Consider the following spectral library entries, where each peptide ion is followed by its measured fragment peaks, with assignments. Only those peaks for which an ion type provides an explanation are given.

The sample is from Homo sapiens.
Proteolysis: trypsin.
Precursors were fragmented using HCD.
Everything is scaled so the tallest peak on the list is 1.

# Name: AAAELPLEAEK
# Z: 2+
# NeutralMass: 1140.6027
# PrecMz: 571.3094
Mass       Intensity  ion
115.087    0.318      a2
129.102    0.043      y1-H2O
143.081    0.508      b2
147.113    0.058      y1
173.092    0.105      int(AE-CO)
183.076    0.038      int(AE-H2O)
183.149    0.073      int(LP-CO)
201.087    0.340      int(AE)
211.144    0.108      int(LP)
214.119    0.225      b3
258.144    0.036      y2-H2O
272.124    0.124      int(AAE)
314.170    0.104      int(AEL)
315.166    0.073      a4
340.186    0.159      int(ELP)
343.161    0.152      b4
343.690    0.108      y6²⁺
347.193    0.125      y3
385.210    0.054      int(AAEL)
400.231    0.038      y7²⁺
411.224    0.154      int(AELP)
458.225    0.035      y4-H2O
476.234    0.132      y4
540.268    0.123      int(PLEAE)
589.323    0.064      y5
686.371    1.000      y6
799.455    0.323      y7
910.485    0.048      y8-H2O
928.500    0.108      y8
999.536    0.166      y9
$$$$
Probability: 99%

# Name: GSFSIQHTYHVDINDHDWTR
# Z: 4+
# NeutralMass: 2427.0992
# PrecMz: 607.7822
Mass       Intensity  ion
101.071    0.055      imm(Q)
110.071    0.325      imm(H)
117.066    0.117      a2
120.081    1.000      imm(F)
145.061    0.089      b2
173.128    0.178      int(SI-CO)
175.119    0.079      y1
201.123    0.064      int(SI)
207.113    0.198      int(SF-CO)
235.107    0.083      int(SF)
274.118    0.114      b3-H2O
357.669    0.121      y5²⁺
361.149    0.062      b4-H2O
462.245    0.204      y3
472.205    0.049      y7²⁺
528.746    0.139      y8²⁺
577.272    0.185      y4
586.258    0.076      y9²⁺
603.609    0.101      y14³⁺
635.794    0.103      y10²⁺
683.988    0.061      y16³⁺
704.321    0.108      y11²⁺
712.999    0.171      y17³⁺
714.332    0.206      y5
785.853    0.062      y12²⁺
829.363    0.072      y6
836.377    0.070      y13²⁺
895.895    0.049      y14-H2O²⁺
904.909    0.112      y14²⁺
943.401    0.117      y7
1056.486   0.068      y8
1171.512   0.132      y9
1270.582   0.050      y10
$$$$
Probability: 99%